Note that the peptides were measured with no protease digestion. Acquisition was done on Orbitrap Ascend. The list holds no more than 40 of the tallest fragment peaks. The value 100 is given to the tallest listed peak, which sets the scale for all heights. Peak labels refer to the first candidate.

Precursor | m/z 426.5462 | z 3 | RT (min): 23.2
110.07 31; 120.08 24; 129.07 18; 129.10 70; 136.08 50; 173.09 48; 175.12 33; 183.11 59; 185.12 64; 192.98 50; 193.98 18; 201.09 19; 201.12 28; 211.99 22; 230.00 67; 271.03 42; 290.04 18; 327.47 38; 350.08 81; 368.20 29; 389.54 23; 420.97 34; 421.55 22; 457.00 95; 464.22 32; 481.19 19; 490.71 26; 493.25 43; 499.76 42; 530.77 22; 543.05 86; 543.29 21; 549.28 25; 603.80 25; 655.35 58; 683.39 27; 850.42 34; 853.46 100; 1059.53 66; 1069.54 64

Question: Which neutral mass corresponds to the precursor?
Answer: With 1.00728 as the proton mass, (m/z − 1.00728) × 3 = 1276.617 Da.

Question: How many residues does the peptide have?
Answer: Peptide length = 11 residues.

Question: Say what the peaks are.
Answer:
493.25,y4
368.20,y6++ +NK
850.42,y7 +D
603.80,y10++ +EQV
201.09,b2 +AE
499.76,b9++
1059.53,y9-H2O
530.77,y9-NH3++
173.09,a2
120.08,immonium F

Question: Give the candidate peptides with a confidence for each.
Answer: AEQVDNKGRNF (confident)

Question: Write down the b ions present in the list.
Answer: b2 and b9.

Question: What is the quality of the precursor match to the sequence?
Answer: theoretical_mz=426.5459; error=+0.6 ppm.

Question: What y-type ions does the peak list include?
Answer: y4, y6, y7 and y10.